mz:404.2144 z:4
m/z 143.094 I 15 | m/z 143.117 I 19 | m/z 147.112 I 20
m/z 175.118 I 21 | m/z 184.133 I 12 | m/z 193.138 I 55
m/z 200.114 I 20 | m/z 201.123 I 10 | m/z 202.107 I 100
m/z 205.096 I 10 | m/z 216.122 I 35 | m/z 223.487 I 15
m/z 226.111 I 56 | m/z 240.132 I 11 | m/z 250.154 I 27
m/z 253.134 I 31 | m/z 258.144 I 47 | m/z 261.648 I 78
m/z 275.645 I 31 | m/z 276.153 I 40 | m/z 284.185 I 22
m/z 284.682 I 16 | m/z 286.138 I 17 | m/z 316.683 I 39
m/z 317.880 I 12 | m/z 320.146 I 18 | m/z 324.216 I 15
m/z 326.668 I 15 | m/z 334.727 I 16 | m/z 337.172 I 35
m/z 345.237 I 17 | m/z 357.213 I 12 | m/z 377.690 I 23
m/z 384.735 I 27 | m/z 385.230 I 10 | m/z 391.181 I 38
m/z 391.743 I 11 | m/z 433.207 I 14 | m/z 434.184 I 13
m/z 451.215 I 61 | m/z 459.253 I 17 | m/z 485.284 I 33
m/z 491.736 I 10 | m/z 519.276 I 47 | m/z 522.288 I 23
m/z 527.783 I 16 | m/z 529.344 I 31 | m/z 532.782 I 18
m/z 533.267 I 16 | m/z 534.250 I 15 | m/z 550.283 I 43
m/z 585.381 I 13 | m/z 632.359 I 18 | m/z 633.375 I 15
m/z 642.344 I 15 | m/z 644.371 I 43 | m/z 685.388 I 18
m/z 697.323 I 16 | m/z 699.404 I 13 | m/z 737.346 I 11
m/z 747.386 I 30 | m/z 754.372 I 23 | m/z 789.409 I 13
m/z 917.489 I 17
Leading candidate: [Carbamyl]-RHNVFGLDLKDEK
Certainty: 0.99
PTMs: carbamylation on the N-terminus
Molecular formula: C70H112N22O22
Backbone bonds with an ion: 12 of 12
From protein: Probable ATP-dependent RNA helicase DDX10 (DDX10, Q13206)
Protein positions: 640-652
Observed mass: 1612.828 Da
Order not shown by the fragments: none
Fragment annotation: y(1) at 147.112 | b(1) at 200.114 | int FG at 205.096 | b(3)^2 at 226.111 | y(2)-18 at 258.144 | b(4)^2 at 275.645 | y(2) at 276.153 | int GLD at 286.138 | y(5)^2 at 316.683 | b(2)-17 at 320.146 | b(2) at 337.172 | int DLK at 357.213 | b(6)^2 at 377.690 | y(3) at 391.181 | b(3)-18 at 433.207 | b(3)-17 at 434.184 | b(3) at 451.215 | y(8)^2 at 459.253 | y(4) at 519.276 | a(4) at 522.288 | y(9)^2 at 532.782 | b(4) at 550.283 | y(5) at 632.359 | b(6)-17 at 737.346 | y(6) at 747.386 | b(6) at 754.372 | y(8) at 917.489

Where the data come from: Source organism: Homo sapiens. Experimental condition: strain: NB4; material: cells; medium: RPMI-1640; method: label-free nanoLC-MS/MS, Q Exactive, Top10 HCD. Proteins were digested with trypsin. The peptide ions were fragmented by HCD.